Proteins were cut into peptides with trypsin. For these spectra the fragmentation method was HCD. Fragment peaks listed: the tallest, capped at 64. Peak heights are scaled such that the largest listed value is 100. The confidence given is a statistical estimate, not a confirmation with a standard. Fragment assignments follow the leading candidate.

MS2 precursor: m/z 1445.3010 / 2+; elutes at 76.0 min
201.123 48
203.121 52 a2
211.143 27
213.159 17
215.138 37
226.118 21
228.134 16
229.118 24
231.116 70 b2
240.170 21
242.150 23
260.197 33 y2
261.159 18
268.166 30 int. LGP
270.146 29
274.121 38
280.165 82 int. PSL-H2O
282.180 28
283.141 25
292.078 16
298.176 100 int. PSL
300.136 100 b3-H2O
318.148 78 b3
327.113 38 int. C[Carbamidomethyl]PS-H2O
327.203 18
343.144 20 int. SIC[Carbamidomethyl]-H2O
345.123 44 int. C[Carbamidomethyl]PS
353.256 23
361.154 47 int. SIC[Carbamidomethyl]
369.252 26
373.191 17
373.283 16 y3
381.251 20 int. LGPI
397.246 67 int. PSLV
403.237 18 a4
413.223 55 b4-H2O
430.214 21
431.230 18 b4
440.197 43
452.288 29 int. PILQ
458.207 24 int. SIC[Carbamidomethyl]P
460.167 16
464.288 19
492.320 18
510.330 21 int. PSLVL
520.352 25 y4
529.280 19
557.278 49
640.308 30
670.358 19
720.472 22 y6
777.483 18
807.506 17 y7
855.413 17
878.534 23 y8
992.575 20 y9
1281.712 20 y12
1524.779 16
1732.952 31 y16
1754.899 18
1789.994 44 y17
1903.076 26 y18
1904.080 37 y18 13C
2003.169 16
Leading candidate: MVSIC[Carbamidomethyl]PSLVLGPILQSTTNASSLFLIK (confidence 99%)
Elemental formula: C130H221N31O38S2; Theoretical neutral mass: 2888.5755 Da; Precursor mass error: +4.1 ppm; Cleavages seen: 14 of 26; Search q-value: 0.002